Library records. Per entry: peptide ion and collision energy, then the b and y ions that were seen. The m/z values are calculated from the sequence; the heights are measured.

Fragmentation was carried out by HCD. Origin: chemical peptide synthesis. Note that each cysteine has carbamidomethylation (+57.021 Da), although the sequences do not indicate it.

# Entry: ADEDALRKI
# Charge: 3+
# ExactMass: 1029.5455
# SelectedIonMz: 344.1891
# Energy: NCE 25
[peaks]
132.102;12 <y1>
187.071;22 <b2>
260.197;11 <y2>
300.713;23 <y5^2>
358.227;31 <y6^2>
416.298;21 <y3>
422.748;37 <y7^2>
431.141;5 <b4>
480.261;100 <y8^2>
529.382;26 <y4>
600.419;33 <y5>
715.446;55 <y6>
END

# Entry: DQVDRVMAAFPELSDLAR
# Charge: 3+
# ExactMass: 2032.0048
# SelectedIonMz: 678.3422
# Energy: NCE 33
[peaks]
175.119;6 <y1>
244.093;6 <b2>
246.156;2 <y2>
359.240;14 <y3>
450.743;49 <y8^2>
458.221;7 <b8^2>
474.267;6 <y4>
493.740;2 <b9^2>
524.277;5 <y9^2>
561.299;23 <y5>
614.289;4 <b5>
674.383;35 <y6>
713.358;6 <b6>
803.426;25 <y7>
844.398;6 <b7>
845.933;3 <y15^2>
895.467;6 <y16^2>
900.479;100 <y8>
915.435;16 <b8>
986.472;56 <b9>
1047.547;6 <y9>
1118.584;2 <y10>
1133.541;31 <b10>
1189.621;1 <y11>
1359.636;2 <b12>
END

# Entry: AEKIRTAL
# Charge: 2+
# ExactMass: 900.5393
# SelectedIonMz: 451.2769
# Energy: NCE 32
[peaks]
132.102;13 <y1>
201.087;20 <b2>
203.139;3 <y2>
299.687;3 <b5^2>
304.187;1 <y3>
329.182;2 <b3>
350.211;5 <b6^2>
351.237;43 <y6^2>
385.730;5 <b7^2>
415.758;9 <y7^2>
442.266;11 <b4>
460.288;38 <y4>
573.372;94 <y5>
598.367;3 <b5>
699.415;5 <b6>
701.467;100 <y6>
770.452;5 <b7>
830.509;12 <y7>
END

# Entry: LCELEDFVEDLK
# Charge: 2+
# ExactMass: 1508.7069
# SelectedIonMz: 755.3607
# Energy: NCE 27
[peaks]
147.113;7 <y1>
260.197;15 <y2>
274.122;77 <b2>
375.224;11 <y3>
403.165;57 <b3>
504.266;18 <y4>
516.249;12 <b4>
603.335;13 <y5>
645.291;5 <b5>
698.819;41 <y11^2>
750.403;17 <y6>
760.318;3 <b6>
865.430;38 <y7>
907.387;3 <b7>
994.473;62 <y8>
1006.455;3 <b8>
1107.557;55 <y9>
1135.498;1 <b9>
1236.599;100 <y10>
1250.525;3 <b10>
1396.630;8 <y11>
END

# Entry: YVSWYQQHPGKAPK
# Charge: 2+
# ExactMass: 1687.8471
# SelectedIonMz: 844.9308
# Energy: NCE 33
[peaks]
147.113;14 <y1>
244.166;80 <y2>
263.139;41 <b2>
315.203;33 <y3>
350.171;28 <b3>
443.298;5 <y4>
495.778;3 <y9^2>
500.319;9 <y5>
536.250;5 <b4>
577.309;16 <y10^2>
597.372;100 <y6>
670.349;20 <y11^2>
699.314;4 <b5>
713.865;62 <y12^2>
723.352;4 <b12^2>
734.431;27 <y7>
763.399;11 <y13^2>
827.372;7 <b6>
862.489;13 <y8>
955.431;3 <b7>
990.548;22 <y9>
1092.490;18 <b8>
1153.611;41 <y10>
1339.691;10 <y11>
1374.659;7 <b11>
1426.723;28 <y12>
1445.696;4 <b12>
END

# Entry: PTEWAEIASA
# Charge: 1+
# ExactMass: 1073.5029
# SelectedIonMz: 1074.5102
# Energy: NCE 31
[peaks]
199.108;18 <b2>
328.150;66 <b3>
514.230;43 <b4>
585.267;54 <b5>
714.309;100 <b6>
827.393;28 <b7>
898.430;11 <b8>
END

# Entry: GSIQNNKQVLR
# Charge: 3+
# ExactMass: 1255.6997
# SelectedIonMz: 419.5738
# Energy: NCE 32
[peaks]
145.061;26 <b2>
175.119;74 <y1>
288.203;53 <y2>
322.216;12 <y5^2>
379.238;14 <y6^2>
387.271;79 <y3>
436.259;35 <y7^2>
500.288;47 <y8^2>
515.330;100 <y4>
556.830;35 <y9^2>
643.425;30 <y5>
757.468;23 <y6>
871.511;33 <y7>
999.569;5 <y8>
END